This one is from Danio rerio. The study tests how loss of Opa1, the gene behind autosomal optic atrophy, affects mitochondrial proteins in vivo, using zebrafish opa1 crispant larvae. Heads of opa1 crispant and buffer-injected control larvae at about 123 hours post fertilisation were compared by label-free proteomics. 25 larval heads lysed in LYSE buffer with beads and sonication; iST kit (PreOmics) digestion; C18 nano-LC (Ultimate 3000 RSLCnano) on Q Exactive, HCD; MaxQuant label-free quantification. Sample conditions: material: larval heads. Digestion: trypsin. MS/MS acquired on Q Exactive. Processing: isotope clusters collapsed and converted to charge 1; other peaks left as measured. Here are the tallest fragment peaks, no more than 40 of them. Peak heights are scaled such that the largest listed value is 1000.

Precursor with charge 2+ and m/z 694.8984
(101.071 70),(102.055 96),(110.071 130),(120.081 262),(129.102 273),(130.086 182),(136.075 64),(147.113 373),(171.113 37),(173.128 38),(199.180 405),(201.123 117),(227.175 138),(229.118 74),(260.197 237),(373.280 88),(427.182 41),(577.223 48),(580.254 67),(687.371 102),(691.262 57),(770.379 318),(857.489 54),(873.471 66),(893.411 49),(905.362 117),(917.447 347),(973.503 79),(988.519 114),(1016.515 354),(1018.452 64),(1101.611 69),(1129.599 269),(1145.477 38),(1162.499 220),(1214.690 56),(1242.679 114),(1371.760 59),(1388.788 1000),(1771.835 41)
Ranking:
1) RAAVENEFVLLK 90%
Formula: C63H105N17O18 | Mass error: -0.1 ppm | Share of listed intensity explained: 78% | Backbone bonds with an ion: 5 of 11 | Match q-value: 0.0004 | Protein match: Keratin 5 (krt5, F1QV31) | Neutral mass: 1387.782 Da
Fragment matches: 102.06 (immonium E), 120.08 (immonium F), 129.10 (y1-H2O+), 130.09 (y1-NH3+), 147.11 (y1+), 171.11 (internal AV), 199.18 (internal LL-CO), 201.12 (internal VE-CO), 227.18 (internal LL), 229.12 (internal VE), 260.20 (y2+), 373.28 (y3+), 770.38 (b7+), 917.45 (b8+), 988.52 (a9+), 1016.52 (b9+), 1101.61 (a10+), 1129.60 (b10+), 1214.69 (a11+), 1242.68 (b11+), 1388.79 (precursor+)